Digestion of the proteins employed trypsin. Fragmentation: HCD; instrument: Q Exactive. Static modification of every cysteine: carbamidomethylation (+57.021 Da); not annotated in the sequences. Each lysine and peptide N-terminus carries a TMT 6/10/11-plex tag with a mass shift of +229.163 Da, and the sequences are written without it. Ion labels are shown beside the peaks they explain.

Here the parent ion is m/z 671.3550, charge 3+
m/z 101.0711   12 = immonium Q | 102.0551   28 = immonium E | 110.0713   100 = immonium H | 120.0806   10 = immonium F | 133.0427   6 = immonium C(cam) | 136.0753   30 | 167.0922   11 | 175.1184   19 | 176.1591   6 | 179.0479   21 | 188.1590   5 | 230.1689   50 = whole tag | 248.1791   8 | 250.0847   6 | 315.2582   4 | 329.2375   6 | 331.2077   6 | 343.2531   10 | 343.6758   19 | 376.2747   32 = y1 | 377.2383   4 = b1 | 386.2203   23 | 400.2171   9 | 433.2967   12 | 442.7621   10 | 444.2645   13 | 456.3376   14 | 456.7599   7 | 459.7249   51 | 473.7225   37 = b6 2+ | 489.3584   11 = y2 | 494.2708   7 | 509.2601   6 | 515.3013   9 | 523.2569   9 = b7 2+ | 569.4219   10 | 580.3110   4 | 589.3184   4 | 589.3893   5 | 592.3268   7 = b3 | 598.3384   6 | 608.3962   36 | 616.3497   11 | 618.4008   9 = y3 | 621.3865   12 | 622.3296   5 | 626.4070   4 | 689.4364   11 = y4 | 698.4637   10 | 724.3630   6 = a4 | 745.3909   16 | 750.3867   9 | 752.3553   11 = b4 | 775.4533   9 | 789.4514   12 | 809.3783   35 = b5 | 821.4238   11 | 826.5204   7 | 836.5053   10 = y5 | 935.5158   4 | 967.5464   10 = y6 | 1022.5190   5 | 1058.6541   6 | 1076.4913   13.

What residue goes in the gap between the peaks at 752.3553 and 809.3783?
Here the gap is 57.0230, a match for glycine (G) with its residue mass of 57.0215.

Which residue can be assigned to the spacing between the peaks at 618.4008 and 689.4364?
Between the peaks lies a gap of 71.0356, matching alanine (A), for which the residue mass is 71.0371.

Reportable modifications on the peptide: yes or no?
No modifications to list.

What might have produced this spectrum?
FSQCGHVMFAEIK
Confidence in the match: 99%